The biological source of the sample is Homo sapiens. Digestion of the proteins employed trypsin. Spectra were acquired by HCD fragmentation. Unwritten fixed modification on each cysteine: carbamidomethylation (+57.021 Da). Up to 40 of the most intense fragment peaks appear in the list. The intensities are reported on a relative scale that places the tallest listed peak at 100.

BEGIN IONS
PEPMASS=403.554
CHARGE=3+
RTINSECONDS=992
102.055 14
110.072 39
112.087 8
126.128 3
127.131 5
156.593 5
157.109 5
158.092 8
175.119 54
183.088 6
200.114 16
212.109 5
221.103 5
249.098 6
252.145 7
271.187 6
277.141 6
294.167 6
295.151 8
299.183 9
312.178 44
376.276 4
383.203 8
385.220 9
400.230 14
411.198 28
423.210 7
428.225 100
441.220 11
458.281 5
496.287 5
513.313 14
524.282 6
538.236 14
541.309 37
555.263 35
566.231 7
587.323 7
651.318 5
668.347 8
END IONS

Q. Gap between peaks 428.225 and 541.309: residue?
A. They sit 113.084 apart, and that matches leucine or isoleucine (L/I) (residue mass 113.084).

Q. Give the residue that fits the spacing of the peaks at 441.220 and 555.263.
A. Gap 114.043: asparagine (N), residue mass 114.043.

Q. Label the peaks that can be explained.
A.
175.119 y1
312.178 y2
156.593 y2++
441.220 y3
555.263 y4
668.347 y5
200.114 b1
299.183 b2
428.225 b3
541.309 b4
157.109 y1-H2O
158.092 y1-NH3
294.167 y2-H2O
295.151 y2-NH3
423.210 y3-H2O
212.109 y3-H2O++
538.236 y4-NH3
651.318 y5-NH3
411.198 b3-NH3
524.282 b4-NH3
271.187 a2
400.230 a3
513.313 a4
102.055 imm(E)
110.072 imm(H)
112.087 imm(R-NH3)

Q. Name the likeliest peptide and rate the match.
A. (carb)-RVEILNEHR [very strong]

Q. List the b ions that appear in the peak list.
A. b1, b2, b3 and b4.

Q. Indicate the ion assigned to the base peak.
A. The m/z 428.225 peak is b3, meaning the first 3 residues (RVE), charge 1+.